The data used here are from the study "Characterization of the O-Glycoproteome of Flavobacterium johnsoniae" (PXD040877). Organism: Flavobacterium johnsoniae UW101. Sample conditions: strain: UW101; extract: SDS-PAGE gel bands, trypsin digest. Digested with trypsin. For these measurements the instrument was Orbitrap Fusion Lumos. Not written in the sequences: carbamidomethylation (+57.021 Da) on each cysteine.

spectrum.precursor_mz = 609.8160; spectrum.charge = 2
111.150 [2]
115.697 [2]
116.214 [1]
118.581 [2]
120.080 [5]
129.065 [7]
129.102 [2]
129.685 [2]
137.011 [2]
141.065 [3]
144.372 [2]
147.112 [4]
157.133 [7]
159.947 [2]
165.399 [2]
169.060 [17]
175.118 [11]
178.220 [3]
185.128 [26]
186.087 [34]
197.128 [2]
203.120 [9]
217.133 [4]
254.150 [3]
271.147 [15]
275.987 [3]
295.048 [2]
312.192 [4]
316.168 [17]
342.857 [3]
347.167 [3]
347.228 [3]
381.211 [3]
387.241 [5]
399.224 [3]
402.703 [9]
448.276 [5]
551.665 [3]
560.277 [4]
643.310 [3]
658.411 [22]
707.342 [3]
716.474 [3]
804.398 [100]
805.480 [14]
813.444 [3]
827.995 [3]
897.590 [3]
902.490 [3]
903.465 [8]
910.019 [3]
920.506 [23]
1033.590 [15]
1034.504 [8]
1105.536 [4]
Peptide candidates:
1. IAMVPFNVGDR (very strong, 99%)
Elemental formula: C54H87N15O15S
Mass error: -4.3 ppm
Share of listed intensity explained: 46%
From protein: Altronate dehydratase (Fjoh_4258, A5FBZ9)
Location: 48-58
Organism: Flavobacterium johnsoniae
Neutral mass: 1217.617 Da
Order not shown by the fragments: N7-V8, G9-D10
Ions assigned:
175.118 → y1 +R
347.167 → y3 +GD
560.277 → y5 +NV
707.342 → y6 +F
804.398 → y7 +P
402.703 → y7^2
903.465 → y8 +V
1034.504 → y9 +M
1105.536 → y10 +A
185.128 → b2 +IA
316.168 → b3 +M
157.133 → a2
197.128 → VP internal
120.080 → imm. F
Probably mixed in: GQIDFPITSIK/2 at m/z 609.84, with y1 147.112, b2 186.087, y3 347.228, y4 448.276, y6 658.411, y7 805.480, y8 920.506, y9 1033.590